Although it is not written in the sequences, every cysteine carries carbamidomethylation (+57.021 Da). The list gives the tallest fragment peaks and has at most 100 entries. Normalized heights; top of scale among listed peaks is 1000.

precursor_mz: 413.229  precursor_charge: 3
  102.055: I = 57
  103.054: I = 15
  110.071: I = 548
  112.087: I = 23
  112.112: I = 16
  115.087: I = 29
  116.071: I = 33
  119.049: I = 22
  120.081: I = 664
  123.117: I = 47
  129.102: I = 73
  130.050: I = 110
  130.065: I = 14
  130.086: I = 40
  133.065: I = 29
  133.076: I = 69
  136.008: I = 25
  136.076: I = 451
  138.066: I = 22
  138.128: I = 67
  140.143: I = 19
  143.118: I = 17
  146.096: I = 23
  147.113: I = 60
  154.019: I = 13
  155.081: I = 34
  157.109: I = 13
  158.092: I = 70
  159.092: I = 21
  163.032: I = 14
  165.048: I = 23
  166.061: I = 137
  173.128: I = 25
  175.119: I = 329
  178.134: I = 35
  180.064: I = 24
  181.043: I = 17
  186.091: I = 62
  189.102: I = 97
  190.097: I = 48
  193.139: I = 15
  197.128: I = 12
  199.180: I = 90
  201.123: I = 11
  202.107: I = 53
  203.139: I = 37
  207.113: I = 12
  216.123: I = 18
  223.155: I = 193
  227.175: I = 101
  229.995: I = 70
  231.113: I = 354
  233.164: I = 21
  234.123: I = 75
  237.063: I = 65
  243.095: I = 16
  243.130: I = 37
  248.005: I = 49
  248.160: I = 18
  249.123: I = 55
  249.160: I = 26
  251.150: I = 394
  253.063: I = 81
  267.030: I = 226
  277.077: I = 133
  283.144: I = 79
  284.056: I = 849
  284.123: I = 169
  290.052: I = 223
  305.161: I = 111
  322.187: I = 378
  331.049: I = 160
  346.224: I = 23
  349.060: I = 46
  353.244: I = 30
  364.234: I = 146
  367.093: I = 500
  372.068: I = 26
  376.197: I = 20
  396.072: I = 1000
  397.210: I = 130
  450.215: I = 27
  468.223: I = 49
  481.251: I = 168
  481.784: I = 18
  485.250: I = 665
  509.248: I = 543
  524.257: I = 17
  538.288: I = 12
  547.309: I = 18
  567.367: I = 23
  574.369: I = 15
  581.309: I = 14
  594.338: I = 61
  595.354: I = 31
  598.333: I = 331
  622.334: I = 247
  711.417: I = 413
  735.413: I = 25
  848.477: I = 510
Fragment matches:
175.119: y1 +R
322.187: y2 +F
485.250: y3 +Y
243.130: y3++
598.333: y4 +L
711.417: y5 +L
848.477: y6 +H
157.109: y1-H2O
158.092: y1-NH3
305.161: y2-NH3
468.223: y3-NH3
581.309: y4-NH3
509.248: b4-H2O
622.334: b5-H2O
735.413: b6-H2O
102.055: a1
249.123: a2
199.180: internal LL-CO
223.155: internal IH-CO
227.175: internal LL
251.150: internal IH
364.234: internal IHL
110.071: imm H
112.087: imm R-NH3
120.081: imm F
136.076: imm Y
Best candidate: EFIHLLYFR (99%)
Mods: none
Intensity explained: 51%
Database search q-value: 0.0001
Species: Danio rerio
Observed mass: 1236.665 Da

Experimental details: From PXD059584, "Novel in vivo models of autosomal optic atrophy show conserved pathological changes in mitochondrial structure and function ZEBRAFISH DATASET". Organism: Danio rerio. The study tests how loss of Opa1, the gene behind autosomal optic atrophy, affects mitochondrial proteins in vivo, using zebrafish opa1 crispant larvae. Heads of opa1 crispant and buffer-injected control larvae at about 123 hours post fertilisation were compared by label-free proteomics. Sample details: material: larval heads. enzyme=trypsin. Data were collected on Q Exactive. Fragments with a clear isotope pattern were recalculated as singly charged ions.